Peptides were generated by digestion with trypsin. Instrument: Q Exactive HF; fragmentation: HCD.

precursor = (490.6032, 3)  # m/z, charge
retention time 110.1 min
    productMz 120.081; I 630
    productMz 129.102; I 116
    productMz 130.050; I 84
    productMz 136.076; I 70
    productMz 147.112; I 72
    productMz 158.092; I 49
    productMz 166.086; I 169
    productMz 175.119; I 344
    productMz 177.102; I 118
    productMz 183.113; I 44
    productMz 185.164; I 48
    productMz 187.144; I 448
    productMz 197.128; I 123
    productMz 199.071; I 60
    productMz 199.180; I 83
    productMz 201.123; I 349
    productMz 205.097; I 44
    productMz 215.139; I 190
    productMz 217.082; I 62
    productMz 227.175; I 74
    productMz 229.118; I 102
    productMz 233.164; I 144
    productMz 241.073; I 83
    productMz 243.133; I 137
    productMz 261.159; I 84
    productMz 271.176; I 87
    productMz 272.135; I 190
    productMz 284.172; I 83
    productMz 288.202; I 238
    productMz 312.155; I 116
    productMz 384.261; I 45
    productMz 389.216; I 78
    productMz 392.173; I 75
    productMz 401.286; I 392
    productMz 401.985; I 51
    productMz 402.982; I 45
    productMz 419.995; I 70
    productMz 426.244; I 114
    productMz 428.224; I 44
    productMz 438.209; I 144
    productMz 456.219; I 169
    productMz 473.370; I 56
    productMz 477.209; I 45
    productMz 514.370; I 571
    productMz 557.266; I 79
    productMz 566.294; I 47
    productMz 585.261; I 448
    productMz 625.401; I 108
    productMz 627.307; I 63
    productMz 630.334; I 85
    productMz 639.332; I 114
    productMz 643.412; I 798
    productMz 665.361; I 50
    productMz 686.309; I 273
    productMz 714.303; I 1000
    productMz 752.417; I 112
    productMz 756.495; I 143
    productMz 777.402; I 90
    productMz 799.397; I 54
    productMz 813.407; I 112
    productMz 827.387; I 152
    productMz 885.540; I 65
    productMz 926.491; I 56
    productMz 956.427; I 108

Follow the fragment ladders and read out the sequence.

Precursor at m/z 490.6032 and 3+, hence neutral mass 1468.788 Da.

y series, C-terminal residue first, counted from water plus a proton (19.018):
y1 175.119: +156.101 = R
y2 288.202: +113.083 = L/I
y3 401.286: +113.084 = L/I
y4 514.370: +113.084 = L/I
y5 643.412: +129.042 = E
y6 756.495: +113.083 = L/I
y7 885.540: +129.045 = E
Beyond the last y ion, up to the whole peptide (MH+): 584.26 = residues left unassigned

b ions: N-terminus first, starting mass one proton (1.007):
b2 272.135: +271.128 = tentatively D + R, order unknown
b4 456.219: +184.084 = tentatively P + S, order unknown
b5 585.261: +129.042 = E
b6 714.303: +129.042 = E
b7 827.387: +113.084 = L/I
b8 956.427: +129.040 = E

Partial sequence: [gap 271.128][gap 184.084]EELELLLR. L = Leu or Ile.

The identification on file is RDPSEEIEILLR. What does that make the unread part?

271.128 = RD (calculated 271.128)
184.084 = PS (calculated 184.085)
The whole peptide comes to 1468.789 Da, against 1468.788 measured.

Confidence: 99%
Fragment matches:
714.303 → b6
643.412 → y5
514.370 → y4
585.261 → b5
401.286 → y3
175.119 → y1
686.309 → a6
288.202 → y2
272.135 → b2
215.139 → EI-CO internal
456.219 → b4
827.387 → b7
438.209 → b4-H2O
756.495 → y6
243.133 → EI internal
956.427 → b8
625.401 → y5-H2O
271.176 → y2-NH3
199.180 → IL-CO internal
557.266 → a5
227.175 → IL internal
885.540 → y7
217.082 → SE internal
199.071 → SE-H2O internal
799.397 → a7
158.092 → y1-NH3
384.261 → y3-NH3
428.224 → a4